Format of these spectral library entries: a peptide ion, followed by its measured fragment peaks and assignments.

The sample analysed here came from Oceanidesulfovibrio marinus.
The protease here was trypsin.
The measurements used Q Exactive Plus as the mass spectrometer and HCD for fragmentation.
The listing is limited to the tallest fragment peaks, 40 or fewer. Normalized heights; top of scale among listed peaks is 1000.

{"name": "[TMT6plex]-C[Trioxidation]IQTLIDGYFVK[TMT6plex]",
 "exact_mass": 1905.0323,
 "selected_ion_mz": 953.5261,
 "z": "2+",
 "peaks": [[230.170, 191, "tag ion"], [273.212, 398], [299.191, 44], [375.271, 27], [376.275, 564, "y1"], [380.160, 42], [381.163, 1000, "b1"], [384.280, 52], [411.272, 31], [412.275, 795], [466.253, 48, "a2"], [475.343, 235, "y2"], [494.247, 355, "b2"], [511.274, 315], [540.333, 21], [622.306, 313, "b3"], [622.410, 253, "y3"], [679.327, 70], [687.332, 51], [688.317, 62], [704.340, 29], [705.343, 607, "b4-H2O"], [723.353, 217, "b4"], [785.475, 60, "y4"], [790.431, 36], [818.427, 165, "b5-H2O"], [836.438, 21, "b5"], [842.496, 404, "y5"], [903.520, 29], [912.537, 31], [931.511, 21, "b6-H2O"], [939.512, 22, "y6-H2O"], [957.523, 450, "y6"], [1070.607, 337, "y7"], [1183.691, 200, "y8"], [1284.739, 190, "y9"], [1394.786, 36, "y10-H2O"], [1395.775, 52, "y10-NH3"], [1412.797, 95, "y10"], [1525.881, 40, "y11"]]}
Est. probability: 0.90

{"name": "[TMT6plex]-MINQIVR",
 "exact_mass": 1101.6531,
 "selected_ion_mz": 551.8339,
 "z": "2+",
 "peaks": [[110.071, 244], [136.075, 195], [145.061, 215], [157.133, 124], [158.092, 170, "y1-NH3"], [175.119, 1000, "y1"], [184.071, 151], [230.170, 547, "tag ion"], [259.140, 121], [306.211, 118], [334.220, 133], [334.721, 195], [343.253, 275], [361.210, 195, "b1"], [376.275, 397], [437.198, 130], [442.322, 420], [507.234, 365], [508.236, 429], [509.233, 475], [541.390, 242], [542.393, 263], [545.313, 152], [603.401, 143], [620.317, 171], [621.320, 286], [622.319, 328], [629.425, 148], [674.354, 156], [685.444, 296], [686.447, 470], [693.354, 135], [716.395, 331, "b4"], [742.456, 128, "y6"], [749.377, 138], [750.378, 214], [757.483, 134], [829.479, 190, "b5"], [944.533, 397], [945.532, 518]]}
Est. probability: 0.95